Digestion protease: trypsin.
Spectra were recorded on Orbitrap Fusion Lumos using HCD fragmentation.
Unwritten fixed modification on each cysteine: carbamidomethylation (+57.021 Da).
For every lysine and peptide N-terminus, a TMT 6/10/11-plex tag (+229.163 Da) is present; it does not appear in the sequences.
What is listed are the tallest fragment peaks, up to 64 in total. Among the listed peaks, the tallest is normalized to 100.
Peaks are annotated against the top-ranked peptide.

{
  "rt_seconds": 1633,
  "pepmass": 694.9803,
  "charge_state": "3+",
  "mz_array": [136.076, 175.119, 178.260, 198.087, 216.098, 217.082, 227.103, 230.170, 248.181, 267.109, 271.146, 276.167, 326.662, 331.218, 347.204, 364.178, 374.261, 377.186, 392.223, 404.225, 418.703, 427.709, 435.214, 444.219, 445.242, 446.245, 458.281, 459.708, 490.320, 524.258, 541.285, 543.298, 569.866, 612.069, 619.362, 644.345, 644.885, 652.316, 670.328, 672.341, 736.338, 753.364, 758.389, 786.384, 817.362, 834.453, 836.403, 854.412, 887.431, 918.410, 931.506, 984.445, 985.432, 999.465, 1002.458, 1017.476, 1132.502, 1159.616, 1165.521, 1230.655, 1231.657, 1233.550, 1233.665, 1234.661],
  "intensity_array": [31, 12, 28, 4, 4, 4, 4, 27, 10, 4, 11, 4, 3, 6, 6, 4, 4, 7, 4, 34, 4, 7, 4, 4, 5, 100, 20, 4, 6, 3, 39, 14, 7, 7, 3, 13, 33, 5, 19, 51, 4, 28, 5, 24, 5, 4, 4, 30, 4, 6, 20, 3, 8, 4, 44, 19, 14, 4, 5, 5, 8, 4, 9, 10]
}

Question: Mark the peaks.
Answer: 175.119 (y1 +R); 276.167 (y2 +T); 347.204 (y3 +A); 404.225 (y4 +G); 541.285 (y5 +H); 271.146 (y5(2+)); 670.328 (y6 +E); 817.362 (y7 +M[+15.9949]); 918.410 (y8 +T); 459.708 (y8(2+)); 331.218 (b1 +T); 446.245 (b2 +D); 543.298 (b3 +P); 672.341 (b4 +E); 786.384 (b5 +N); 887.431 (b6 +T); 1002.458 (b7 +D); 1165.521 (b8 +Y); 524.258 (y5-NH3); 652.316 (y6-H2O); 326.662 (y6-H2O(2+)); 753.364 (y7-CH4SO); 854.412 (y8-CH4SO); 427.709 (y8-CH4SO(2+)); 1017.476 (y9-CH4SO); 1132.502 (y10-CH4SO); 1233.550 (y11-CH4SO); 984.445 (b7-H2O); 985.432 (b7-NH3); 644.345 (a4); 758.389 (a5); 198.087 (int(NT-H2O)); 216.098 (int(NT)); 217.082 (int(TD)); 227.103 (int(PE)); 267.109 (int(EH)); 136.076 (imm(Y)); 230.170 (tag ion)

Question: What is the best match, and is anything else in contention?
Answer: TDPENTDYTM[+15.9949]EHGATR
Reliability: 99%
Other possibilities: n/a

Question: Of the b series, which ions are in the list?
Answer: b1, b2, b3, b4, b5, b6, b7 and b8.

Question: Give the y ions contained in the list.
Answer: y1, y2, y3, y4, y5, y6, y7 and y8.

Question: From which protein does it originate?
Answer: Splicing factor YJU2 (Yju2, G3HCF1), residues 91 to 106.